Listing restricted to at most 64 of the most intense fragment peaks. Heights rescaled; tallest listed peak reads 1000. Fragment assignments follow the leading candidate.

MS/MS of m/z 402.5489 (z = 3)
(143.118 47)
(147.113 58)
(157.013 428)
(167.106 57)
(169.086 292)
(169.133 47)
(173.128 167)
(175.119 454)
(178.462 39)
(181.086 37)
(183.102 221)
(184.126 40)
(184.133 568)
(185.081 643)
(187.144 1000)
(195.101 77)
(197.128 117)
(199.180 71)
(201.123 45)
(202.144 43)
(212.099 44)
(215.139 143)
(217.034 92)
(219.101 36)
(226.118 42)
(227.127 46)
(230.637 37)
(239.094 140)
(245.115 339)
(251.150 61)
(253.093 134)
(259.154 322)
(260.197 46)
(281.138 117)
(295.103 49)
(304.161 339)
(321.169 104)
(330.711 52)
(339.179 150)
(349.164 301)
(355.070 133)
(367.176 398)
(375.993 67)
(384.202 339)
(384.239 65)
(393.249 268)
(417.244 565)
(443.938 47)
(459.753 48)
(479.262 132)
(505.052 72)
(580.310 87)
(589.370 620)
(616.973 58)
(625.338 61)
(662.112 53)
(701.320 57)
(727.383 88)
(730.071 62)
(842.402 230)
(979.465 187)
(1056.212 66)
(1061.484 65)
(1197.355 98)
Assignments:
mz,ion
175.119,y1+
304.161,y2+
417.244,y3+
580.310,y4+
727.383,y5+
842.402,y6+
979.465,y7+
479.262,b4+
199.180,a2+
ID: ILHDFYIER [almost certain, 99%]
Mods: none; Precursor mass error: +0.7 ppm; Intensity explained: 20%; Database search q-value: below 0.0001; Protein match: RNA polymerase II-associated protein 3 (Rpap3, Q9D706); Residues: 592-600; Neutral mass: 1204.625 Da

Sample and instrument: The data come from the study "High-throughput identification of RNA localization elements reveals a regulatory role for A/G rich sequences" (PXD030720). In terms of species, the sample is from Mus musculus. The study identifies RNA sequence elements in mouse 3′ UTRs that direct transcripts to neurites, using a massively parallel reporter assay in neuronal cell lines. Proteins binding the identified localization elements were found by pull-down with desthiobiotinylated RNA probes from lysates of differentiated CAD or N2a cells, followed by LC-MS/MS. Desthiobiotinylated in vitro transcribed RNA probes on streptavidin beads incubated with differentiated CAD or N2a cell lysate; eluates TCA-precipitated, microwave-assisted trypsin digestion; nanoAcquity UPLC with Q Exactive, HCD; MaxQuant label-free. Sample conditions: material: RNA pull-down eluate from differentiated neuronal cell lysate; extract: desthiobiotinylated RNA affinity purification. The digestion used trypsin. What were the spectra measured on? Q Exactive HF. The software merged each recognised isotope cluster into one peak at charge 1.